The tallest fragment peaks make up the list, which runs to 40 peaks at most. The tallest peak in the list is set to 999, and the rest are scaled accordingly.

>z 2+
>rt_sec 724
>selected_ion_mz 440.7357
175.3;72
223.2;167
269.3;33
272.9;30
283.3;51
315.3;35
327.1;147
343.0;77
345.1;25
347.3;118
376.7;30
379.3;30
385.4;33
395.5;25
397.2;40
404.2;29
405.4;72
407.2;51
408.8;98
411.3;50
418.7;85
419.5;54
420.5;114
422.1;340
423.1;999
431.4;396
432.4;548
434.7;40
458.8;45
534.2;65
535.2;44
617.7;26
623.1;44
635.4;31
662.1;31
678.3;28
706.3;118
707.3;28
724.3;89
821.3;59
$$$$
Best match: RTFETAR
Confidence: 99%
PTMs: none; Chemical formula: C37H61N13O12; Calculated mass: 879.4563 Da; Precursor mass error: +0.7 ppm; Intensity explained: 22%; Cleavages seen: 6 of 6; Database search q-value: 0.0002; From protein: Epsilon-sarcoglycan (Sgce, O70258); Residues: 137-143; Organism: Mus musculus; Neutral mass: 879.457 Da; Residues the ladder does not order: none
Ion assignments: parent-H2O^2+ 431.4; b6 706.3; y3 347.3; y6 724.3; b3 405.4; b4 534.2; y5 623.1; b5 635.4; a6 678.3

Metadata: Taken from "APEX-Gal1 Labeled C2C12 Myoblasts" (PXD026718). The analysed material came from Mus musculus. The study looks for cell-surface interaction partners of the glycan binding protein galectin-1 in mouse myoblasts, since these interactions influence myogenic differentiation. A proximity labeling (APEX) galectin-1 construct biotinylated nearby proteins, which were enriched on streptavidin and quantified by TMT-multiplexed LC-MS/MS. The sample: strain: C2C12; material: myoblast cells; treatment: APEX-galectin-1 proximity labeling; extract: streptavidin enrichment of biotinylated proteins. Protein digestion was performed with trypsin. Note that the data were acquired on Orbitrap Fusion with CID fragmentation. Fragment masses are of low resolution, good to about 0.5 m/z.